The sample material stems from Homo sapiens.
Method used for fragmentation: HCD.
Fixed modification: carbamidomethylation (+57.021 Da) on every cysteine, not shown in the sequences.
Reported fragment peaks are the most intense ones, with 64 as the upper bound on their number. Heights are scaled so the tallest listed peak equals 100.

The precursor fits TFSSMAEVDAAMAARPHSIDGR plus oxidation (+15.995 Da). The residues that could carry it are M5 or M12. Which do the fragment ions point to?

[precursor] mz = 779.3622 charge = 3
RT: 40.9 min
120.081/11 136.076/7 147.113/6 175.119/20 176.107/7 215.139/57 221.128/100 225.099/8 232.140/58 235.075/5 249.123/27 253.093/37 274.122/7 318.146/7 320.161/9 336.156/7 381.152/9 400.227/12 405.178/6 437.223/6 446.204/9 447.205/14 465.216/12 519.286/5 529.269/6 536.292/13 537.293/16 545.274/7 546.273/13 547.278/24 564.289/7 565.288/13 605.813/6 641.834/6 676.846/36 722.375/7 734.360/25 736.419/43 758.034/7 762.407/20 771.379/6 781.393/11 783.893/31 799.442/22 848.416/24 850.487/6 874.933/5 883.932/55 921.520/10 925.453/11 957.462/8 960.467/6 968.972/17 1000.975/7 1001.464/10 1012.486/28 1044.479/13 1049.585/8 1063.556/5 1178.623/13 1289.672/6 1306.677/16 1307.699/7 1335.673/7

site: M5 | peptide: TFSSM(+15.99)AEVDAAMAARPHSIDGR. Take y13++ at 676.846, y15++ at 783.893 and y17++ at 883.932: this evidence fits M5 and not M12.

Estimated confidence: 99%
Marked peaks: {"imm(F)": 120.08, "y1": 175.12, "a2": 221.13, "HS internal": 225.10, "y2": 232.14, "SM(+15.99) internal": 235.08, "b2": 249.12, "AAM internal": 274.12, "b3-H2O": 318.15, "b3": 336.16, "b4-H2O": 405.18, "y5-H2O": 529.27, "y5": 547.28, "y11++": 605.81, "y13++": 676.85, "y14++": 734.36, "precursor-CH4SO+++": 758.03, "y7": 781.39, "y15++": 783.89, "y16++": 848.42, "y17-H2O++": 874.93, "y17++": 883.93, "y18-CH4SO++": 925.45, "y18++": 957.46, "y19-CH4SO++": 968.97, "y19++": 1000.98, "y20-CH4SO++": 1012.49, "y20++": 1044.48, "y13-NH3": 1335.67}